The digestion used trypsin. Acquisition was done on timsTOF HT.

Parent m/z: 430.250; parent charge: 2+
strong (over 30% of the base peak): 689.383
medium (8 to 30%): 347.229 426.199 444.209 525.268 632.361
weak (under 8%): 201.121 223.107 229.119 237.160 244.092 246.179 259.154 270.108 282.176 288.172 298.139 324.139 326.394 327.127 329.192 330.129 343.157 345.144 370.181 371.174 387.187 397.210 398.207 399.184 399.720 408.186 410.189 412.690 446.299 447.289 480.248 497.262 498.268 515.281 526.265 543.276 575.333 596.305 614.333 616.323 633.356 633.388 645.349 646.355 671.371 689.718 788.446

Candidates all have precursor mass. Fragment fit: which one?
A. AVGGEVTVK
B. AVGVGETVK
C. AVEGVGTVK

Candidate A, AVGGEVTVK. Matched b and y ions stand at 8 for A, 5 for B and 4 for C.

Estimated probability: 0.99
Fragment ions:
- int. VT, 201.121
- int. EV, 229.119
- int. GGE, 244.092
- y2, 246.179
- y5^2, 288.172
- int. VGGE, 343.157
- y3, 347.229
- int. GEVT, 387.187
- y4, 446.299
- y5, 575.333
- b7-H2O, 596.305
- y6, 632.361
- y7-H2O, 671.371
- y7, 689.383
- y8, 788.446